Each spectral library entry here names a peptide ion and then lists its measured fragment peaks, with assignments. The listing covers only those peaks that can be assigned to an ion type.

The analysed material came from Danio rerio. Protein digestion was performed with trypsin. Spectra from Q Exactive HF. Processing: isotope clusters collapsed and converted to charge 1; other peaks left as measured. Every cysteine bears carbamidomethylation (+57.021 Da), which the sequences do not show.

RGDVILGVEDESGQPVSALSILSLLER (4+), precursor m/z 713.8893
[197.1281,98] int(PV)
[199.1796,134] int(IL-CO)
[201.1245,119] int(LS)
[227.1763,81] int(IL)
[245.0767,193] int(ED)
[273.1202,120] int(SGQ)
[304.1610,121] y2
[355.1961,56] int(PVSA)
[356.2082,76] b7(2+)
[417.2449,152] y3
[428.2218,50] b4
[530.3341,92] y4
[541.3099,450] b5
[617.3619,633] y5
[626.3986,58] a6
[654.3915,476] b6
[699.4252,79] y13(2+)
[711.4160,999] b7
[730.4473,694] y6
[782.4885,85] a8
[810.4851,542] b8
[843.5276,113] y7
[930.5619,594] y8
[939.5216,239] b9
[1043.6370,146] y9
[1054.5496,202] b10
[1183.6011,112] b11
[1201.7131,379] y11
[1397.8282,534] y13
[1455.7012,223] b14
Match confidence: 0.99